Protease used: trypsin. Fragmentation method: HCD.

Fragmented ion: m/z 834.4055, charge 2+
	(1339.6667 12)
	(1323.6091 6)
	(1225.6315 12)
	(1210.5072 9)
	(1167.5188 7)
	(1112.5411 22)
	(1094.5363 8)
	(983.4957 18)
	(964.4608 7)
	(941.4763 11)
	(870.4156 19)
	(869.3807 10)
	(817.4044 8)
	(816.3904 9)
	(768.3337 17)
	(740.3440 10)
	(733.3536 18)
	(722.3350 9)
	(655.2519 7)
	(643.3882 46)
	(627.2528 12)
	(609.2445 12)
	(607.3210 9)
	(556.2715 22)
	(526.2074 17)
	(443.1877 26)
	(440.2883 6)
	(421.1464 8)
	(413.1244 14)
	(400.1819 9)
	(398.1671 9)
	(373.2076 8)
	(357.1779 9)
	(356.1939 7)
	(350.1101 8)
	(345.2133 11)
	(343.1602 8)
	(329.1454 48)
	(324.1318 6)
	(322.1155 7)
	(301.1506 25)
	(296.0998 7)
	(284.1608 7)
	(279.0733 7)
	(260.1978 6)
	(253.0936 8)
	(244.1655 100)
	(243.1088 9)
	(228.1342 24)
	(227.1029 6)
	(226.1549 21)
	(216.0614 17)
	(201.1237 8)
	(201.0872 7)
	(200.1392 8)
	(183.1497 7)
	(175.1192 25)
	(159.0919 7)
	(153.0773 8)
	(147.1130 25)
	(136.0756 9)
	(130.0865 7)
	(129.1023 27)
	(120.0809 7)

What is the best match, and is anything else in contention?
[Carbamyl]-GDLNLELHC[Carbamidomethyl]DLTPK - firm

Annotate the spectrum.
y(1)-H2O = 129.1023; y(1)-NH3 = 130.0865; y(1) = 147.1130; int. LN-CO = 200.1392; b(2) = 216.0614; y(2)-H2O = 226.1549; int. LN = 228.1342; y(2) = 244.1655; a(3) = 301.1506; b(3) = 329.1454; int. DLN = 343.1602; y(3) = 345.2133; int. NLE = 357.1779; int. HC[Carbamidomethyl]D = 413.1244; y(4)-H2O = 440.2883; b(4) = 443.1877; int. LHC[Carbamidomethyl]D = 526.2074; b(5) = 556.2715; y(6) = 733.3536; y(7) = 870.4156; y(8) = 983.4957; y(9)-H2O = 1094.5363; y(9) = 1112.5411; b(10) = 1210.5072; y(10) = 1225.6315; b(11) = 1323.6091; y(11) = 1339.6667

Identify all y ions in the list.
y1, y2, y3, y6, y7, y8, y9, y10 and y11.

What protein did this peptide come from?
RING-type E3 ubiquitin-protein ligase PPIL2 (PPIL2, Q13356), residues 289 to 302.

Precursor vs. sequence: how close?
The deviation from the calculated m/z of 834.4065 is -1.2 ppm.

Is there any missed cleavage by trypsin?
Missed sites: 0.